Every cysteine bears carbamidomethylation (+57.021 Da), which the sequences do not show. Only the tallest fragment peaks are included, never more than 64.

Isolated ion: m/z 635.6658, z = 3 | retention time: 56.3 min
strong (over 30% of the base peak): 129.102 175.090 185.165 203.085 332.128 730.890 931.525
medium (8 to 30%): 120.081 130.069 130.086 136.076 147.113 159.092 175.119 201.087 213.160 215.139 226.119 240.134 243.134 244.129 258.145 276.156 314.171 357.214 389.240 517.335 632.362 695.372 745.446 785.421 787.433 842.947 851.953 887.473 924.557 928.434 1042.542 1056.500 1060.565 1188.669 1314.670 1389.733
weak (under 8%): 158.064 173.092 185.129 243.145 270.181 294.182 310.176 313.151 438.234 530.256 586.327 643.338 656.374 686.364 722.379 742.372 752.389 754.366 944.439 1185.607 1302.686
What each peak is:
175.090  a2
203.085  b2
129.102  y1-H2O
332.128  b3
730.890  y12++
931.525  y7
258.145  y2-H2O
276.156  y2
1060.565  y8
787.433  y13++
130.069  y2-NH3++
887.473  y15++
201.087  internal AE
517.335  y4
695.372  y11++
314.171  internal AEL
745.446  y6
632.362  y5
851.953  y14++
215.139  internal EL-CO
147.113  y1
389.240  y3
1188.669  y9
130.086  y1-NH3
159.092  W immonium
842.947  y14-H2O++
1389.733  y11
244.129  internal DK
243.134  internal EL
357.214  internal LDK
686.364  y11-H2O++
722.379  y12-NH3++
643.338  y10-NH3++
243.145  internal NK
173.092  internal AE-CO
586.327  y9-NH3++
185.129  internal LA
ID: MAELASNKEWLDKIEK [0.99]
Modified residues: none
Chemical formula: C84H137N21O27S
Calculated mass: 1903.9713 Da
Intensity explained: 74%
Protein: Spectrin beta chain, non-erythrocytic 1 (SPTBN1, Q01082)
Location: 1320-1335
Protein's organism: Homo sapiens
Precursor neutral mass: 1903.976 Da

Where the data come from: The sample material stems from Homo sapiens. Conditions of this sample: clinical group: histologically normal; time: adult; material: spinal cord; extract: basic reversed-phase peptide fractionation; method: basic reversed-phase fractionation, LTQ Orbitrap Elite; fraction: 11. Fragmented by HCD.